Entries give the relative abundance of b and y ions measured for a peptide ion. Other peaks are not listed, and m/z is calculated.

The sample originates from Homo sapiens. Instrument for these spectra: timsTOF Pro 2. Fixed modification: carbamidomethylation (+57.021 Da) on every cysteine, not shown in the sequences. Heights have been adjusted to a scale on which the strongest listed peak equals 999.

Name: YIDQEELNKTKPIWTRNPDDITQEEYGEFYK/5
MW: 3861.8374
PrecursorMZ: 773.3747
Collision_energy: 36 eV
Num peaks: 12
310.18 789 y2
586.29 780 y4
643.31 999 y5
806.37 596 y6
935.41 657 y7
1064.46 79 y8
1133.55 614 b9
1192.52 342 y9
1229.11 824 b20(2+)
1234.59 175 b10
1285.65 447 b21(2+)
1365.66 79 y22(2+)

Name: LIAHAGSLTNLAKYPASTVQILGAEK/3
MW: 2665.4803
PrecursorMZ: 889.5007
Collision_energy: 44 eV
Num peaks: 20
404.21 352 y4
489.77 346 b10(2+)
581.83 999 b12(2+)
607.34 390 y12(2+)
645.88 383 b13(2+)
650.36 427 b7
688.87 534 y13(2+)
727.41 509 b14(2+)
758.44 295 y7
811.46 534 b16(2+)
864.49 383 b9
952.53 616 y18(2+)
978.54 195 b10
1045.59 339 y10
1116.62 597 y22(2+)
1116.63 415 y11
1213.68 327 y12
1260.69 232 b25(2+)
1290.75 314 b13
1376.74 302 y13

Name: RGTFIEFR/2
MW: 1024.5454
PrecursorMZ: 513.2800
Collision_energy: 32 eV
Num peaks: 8
322.19 999 y2
462.25 531 b4
575.33 506 b5
704.37 727 b6
711.38 322 y5
812.43 354 y6
851.44 373 b7
869.45 398 y7

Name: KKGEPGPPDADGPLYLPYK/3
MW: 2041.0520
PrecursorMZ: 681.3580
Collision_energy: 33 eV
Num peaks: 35
299.17 715 b6(2+)
347.70 913 b7(2+)
407.23 999 y3
443.26 577 b4
447.26 723 y7(2+)
453.74 456 b9(2+)
475.77 577 y8(2+)
489.26 698 b10(2+)
520.31 482 y4
533.28 689 y9(2+)
546.77 973 b11(2+)
575.28 836 b12(2+)
597.34 508 b6
623.81 879 b13(2+)
674.84 810 y12(2+)
680.35 766 b14(2+)
683.38 198 y5
694.39 551 b7
723.37 491 y13(2+)
761.88 818 b15(2+)
796.46 224 y6
800.41 594 y15(2+)
818.42 706 b16(2+)
866.95 586 b17(2+)
893.51 534 y7
906.47 672 b9
950.53 422 y8
957.49 534 y18(2+)
977.51 474 b10
1065.56 818 y9
1092.53 612 b11
1136.60 215 y10
1149.55 379 b12
1348.68 293 y12
1635.84 77 b16

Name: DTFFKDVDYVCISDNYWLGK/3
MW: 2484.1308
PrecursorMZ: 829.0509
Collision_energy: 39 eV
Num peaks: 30
204.13 45 y2
317.22 368 y3
484.72 449 b8(2+)
503.30 237 y4
511.22 303 b4
548.28 333 y9(2+)
566.25 383 b9(2+)
615.79 414 b10(2+)
628.29 479 y10(2+)
666.36 252 y5
677.83 565 y11(2+)
695.80 323 b11(2+)
754.34 474 b6
780.40 161 y6
795.86 540 b13(2+)
853.37 409 b14(2+)
853.41 293 b7
895.43 262 y7
968.44 999 b8
982.46 555 y8
991.93 333 b16(2+)
1084.97 96 b17(2+)
1095.55 293 y9
1131.50 641 b9
1135.04 172 y18(2+)
1185.56 232 y19(2+)
1230.57 323 b10
1255.58 353 y10
1390.60 182 b11
1632.74 45 y13

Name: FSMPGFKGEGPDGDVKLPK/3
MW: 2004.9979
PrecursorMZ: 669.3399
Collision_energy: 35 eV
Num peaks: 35
235.11 64 b2
244.17 143 y2
292.71 90 y5(2+)
357.25 133 y3
366.15 67 b3
378.73 115 y7(2+)
484.77 74 y9(2+)
485.34 106 y4
513.28 87 y10(2+)
520.22 49 b5
577.81 32 y11(2+)
584.41 58 y5
606.32 156 y12(2+)
667.29 47 b6
670.36 100 y13(2+)
699.44 53 y6
743.90 127 y14(2+)
756.46 157 y7
772.41 70 y15(2+)
795.39 59 b7
820.94 999 y16(2+)
871.49 40 y8
881.93 158 b17(2+)
886.46 83 y17(2+)
929.97 143 y18(2+)
930.45 86 b18(2+)
968.54 61 y9
981.45 57 b9
1025.56 38 y10
1038.47 60 b10
1154.61 73 y11
1211.63 137 y12
1250.55 80 b12
1339.72 39 y13
1640.86 48 y16

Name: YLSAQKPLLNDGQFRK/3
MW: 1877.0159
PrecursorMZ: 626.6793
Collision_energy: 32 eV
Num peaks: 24
277.15 376 b2
303.21 101 y2
435.22 70 b4
450.28 79 y3
489.26 250 y8(2+)
578.34 50 y4
594.33 241 y10(2+)
635.36 130 y5
658.38 178 y11(2+)
691.38 47 b6
722.41 106 y12(2+)
750.39 140 y6
757.93 248 y13(2+)
788.43 200 b7
801.44 999 y14(2+)
857.98 241 y15(2+)
864.43 194 y7
866.46 207 b15(2+)
901.51 106 b8
977.52 52 y8
1014.60 122 b9
1090.60 72 y9
1187.65 151 y10
1243.67 72 b11

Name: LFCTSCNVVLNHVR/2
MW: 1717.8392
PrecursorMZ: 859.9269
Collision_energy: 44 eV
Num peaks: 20
261.16 330 b2
274.19 515 y2
411.25 392 y3
421.19 577 b3
522.24 223 b4
525.29 730 y4
638.37 622 y5
737.44 999 y6
836.51 753 y7
883.34 446 b7
950.55 338 y8
982.41 269 b8
1081.48 507 b9
1110.58 323 y9
1194.56 377 b10
1197.62 430 y10
1298.66 553 y11
1445.67 284 b12
1458.69 323 y12
1544.73 377 b13

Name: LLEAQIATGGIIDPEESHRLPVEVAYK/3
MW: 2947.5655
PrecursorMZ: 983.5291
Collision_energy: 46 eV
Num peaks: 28
227.18 549 b2
356.22 633 b3
427.26 436 b4
555.31 619 b5
668.40 999 b6
739.43 387 b7
805.45 352 y7
827.43 859 y14(2+)
840.48 689 b8
884.95 563 y15(2+)
897.50 274 b9
918.53 429 y8
941.49 711 y16(2+)
998.03 401 y17(2+)
1016.03 373 b19(2+)
1026.54 387 y18(2+)
1055.05 408 y19(2+)
1072.57 633 b20(2+)
1105.58 359 y20(2+)
1141.09 598 y21(2+)
1197.64 436 y22(2+)
1235.15 478 b23(2+)
1261.67 500 y23(2+)
1295.72 324 b13
1297.18 331 y24(2+)
1361.71 478 y25(2+)
1401.74 63 b26(2+)
1653.86 478 y14